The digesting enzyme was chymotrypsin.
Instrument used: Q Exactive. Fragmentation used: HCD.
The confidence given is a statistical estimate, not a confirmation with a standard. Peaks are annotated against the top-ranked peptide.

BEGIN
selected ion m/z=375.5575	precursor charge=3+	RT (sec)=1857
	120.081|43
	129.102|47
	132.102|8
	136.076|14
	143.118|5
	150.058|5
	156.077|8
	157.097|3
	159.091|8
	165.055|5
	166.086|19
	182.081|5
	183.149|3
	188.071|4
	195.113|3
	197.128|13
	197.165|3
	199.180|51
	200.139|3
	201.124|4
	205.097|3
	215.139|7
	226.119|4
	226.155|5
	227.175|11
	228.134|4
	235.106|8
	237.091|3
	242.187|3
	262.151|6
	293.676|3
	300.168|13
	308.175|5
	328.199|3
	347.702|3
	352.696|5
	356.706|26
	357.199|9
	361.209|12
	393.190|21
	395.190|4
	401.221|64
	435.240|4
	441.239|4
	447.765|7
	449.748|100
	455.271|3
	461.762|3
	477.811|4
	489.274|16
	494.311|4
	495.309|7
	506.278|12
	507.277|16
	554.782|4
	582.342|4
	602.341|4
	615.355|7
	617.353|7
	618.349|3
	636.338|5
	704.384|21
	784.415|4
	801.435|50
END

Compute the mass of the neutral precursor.
1123.651 Da, from (m/z − 1.00728) × 3.

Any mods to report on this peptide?
Modifications to report: none.

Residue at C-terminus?
W = tryptophan.

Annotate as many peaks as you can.
W immonium 159.091
PP internal 195.113
a(2) 199.180
y(1) 205.097
b(2) 227.175
y(7)^3 300.168
y(5)^2 352.696
y(6)^2 401.221
y(7)-NH3^2 441.239
y(7)^2 449.748
y(4) 617.353
y(5) 704.384
y(6)-NH3 784.415
y(6) 801.435

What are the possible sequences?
{"LLPPSKQRW": 0.99}